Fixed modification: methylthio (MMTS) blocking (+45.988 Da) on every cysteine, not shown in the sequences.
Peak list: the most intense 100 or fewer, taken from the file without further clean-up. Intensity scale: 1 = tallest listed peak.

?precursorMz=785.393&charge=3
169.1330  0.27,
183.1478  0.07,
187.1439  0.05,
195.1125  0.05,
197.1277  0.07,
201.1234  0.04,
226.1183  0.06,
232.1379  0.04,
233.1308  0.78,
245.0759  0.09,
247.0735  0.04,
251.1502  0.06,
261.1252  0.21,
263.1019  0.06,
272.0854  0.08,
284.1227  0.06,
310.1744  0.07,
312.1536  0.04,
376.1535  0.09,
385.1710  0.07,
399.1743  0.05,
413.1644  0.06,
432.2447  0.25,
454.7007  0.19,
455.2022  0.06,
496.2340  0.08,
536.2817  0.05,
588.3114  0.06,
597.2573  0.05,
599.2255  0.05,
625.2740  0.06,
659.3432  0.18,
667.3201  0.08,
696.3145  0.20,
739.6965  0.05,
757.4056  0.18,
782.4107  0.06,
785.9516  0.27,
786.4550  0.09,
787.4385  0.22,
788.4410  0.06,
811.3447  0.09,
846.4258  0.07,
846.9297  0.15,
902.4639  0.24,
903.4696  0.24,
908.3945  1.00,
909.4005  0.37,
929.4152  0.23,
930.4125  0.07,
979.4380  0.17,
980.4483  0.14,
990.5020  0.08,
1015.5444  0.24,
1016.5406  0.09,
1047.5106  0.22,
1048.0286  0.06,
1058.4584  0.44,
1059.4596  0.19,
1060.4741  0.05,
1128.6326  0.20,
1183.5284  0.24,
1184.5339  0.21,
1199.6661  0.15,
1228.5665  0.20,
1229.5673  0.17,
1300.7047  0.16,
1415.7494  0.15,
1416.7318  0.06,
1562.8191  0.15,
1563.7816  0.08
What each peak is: 233.1308 a2, 903.4696 y8+i, 1015.5444 y9, 902.4639 y8, 787.4385 y7, 1047.5106 y19^2, 261.1252 b2, 1128.6326 y10, 659.3432 y6, 1300.7047 y12, 1415.7494 y13, 1199.6661 y11, 1562.8191 y14, 376.1535 b3, 1016.5406 y9+i, 846.4258 y15^2, 197.1277 b2-CH4SO, 788.4410 y7+i, 588.3114 y5, 312.1536 b3-CH4SO, 232.1379 y2
Candidates, best first:
1) M[Oxidation]IDSSLEFDTALIDKAENLGR (confidence 0.99)
Bond coverage: 14 of 20; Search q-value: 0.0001

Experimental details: The biological source of the sample is Saccharomyces cerevisiae. Sample details: material: whole cell lysate, affinity pulldown eluate; medium: YPD; time: mid-exponential phase. Proteins were subjected to digestion with trypsin. Mass spectrometer: Q Exactive.